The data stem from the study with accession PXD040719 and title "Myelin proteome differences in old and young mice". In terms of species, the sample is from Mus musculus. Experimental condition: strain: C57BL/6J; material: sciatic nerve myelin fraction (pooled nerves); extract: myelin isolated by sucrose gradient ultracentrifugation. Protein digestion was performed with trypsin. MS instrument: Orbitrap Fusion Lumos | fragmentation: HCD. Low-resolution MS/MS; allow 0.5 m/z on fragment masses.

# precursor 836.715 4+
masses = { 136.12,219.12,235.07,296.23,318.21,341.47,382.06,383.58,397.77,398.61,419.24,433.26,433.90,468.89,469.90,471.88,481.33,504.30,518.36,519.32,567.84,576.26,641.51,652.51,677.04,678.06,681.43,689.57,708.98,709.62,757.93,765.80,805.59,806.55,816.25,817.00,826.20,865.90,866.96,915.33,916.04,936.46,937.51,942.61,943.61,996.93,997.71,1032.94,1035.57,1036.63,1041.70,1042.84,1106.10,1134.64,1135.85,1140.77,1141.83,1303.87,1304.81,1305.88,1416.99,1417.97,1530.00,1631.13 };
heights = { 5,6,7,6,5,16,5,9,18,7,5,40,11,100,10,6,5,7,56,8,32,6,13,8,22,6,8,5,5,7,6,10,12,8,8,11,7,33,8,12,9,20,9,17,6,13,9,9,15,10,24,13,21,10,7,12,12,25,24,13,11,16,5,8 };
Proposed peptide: HYHENIAAVVFAYVVTLIYVVHAVFSLIR [0.99]
Modified residues: none
Theoretical neutral mass: 3342.8281 Da
Explained intensity: 75%
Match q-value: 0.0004
Stretches of unproven order: H1-N5, A23-V24, F25-R29
What each peak is: 318.21 = y5 2+, 805.59 = y7, 942.61 = y8, 471.88 = y8 2+, 1041.70 = y9, 1140.77 = y10, 1303.87 = y11, 652.51 = y11 2+, 1416.99 = y12, 708.98 = y12 2+, 1530.00 = y13, 765.80 = y13 2+, 1631.13 = y14, 816.25 = y14 2+, 865.90 = y15 2+, 915.33 = y16 2+, 996.93 = y17 2+, 1106.10 = y19 2+, 681.43 = b5, 341.47 = b5 2+, 397.77 = b6 2+, 433.26 = b7 2+, 936.46 = b8, 468.89 = b8 2+, 1035.57 = b9, 518.36 = b9 2+, 1134.64 = b10, 567.84 = b10 2+, 641.51 = b11 2+, 677.04 = b12 2+, 136.12 = imm(Y), 806.55 = y7 isotope, 937.51 = b8 isotope, 943.61 = y8 isotope, 1036.63 = b9 isotope, 1042.84 = y9 isotope, 1304.81 = y11 isotope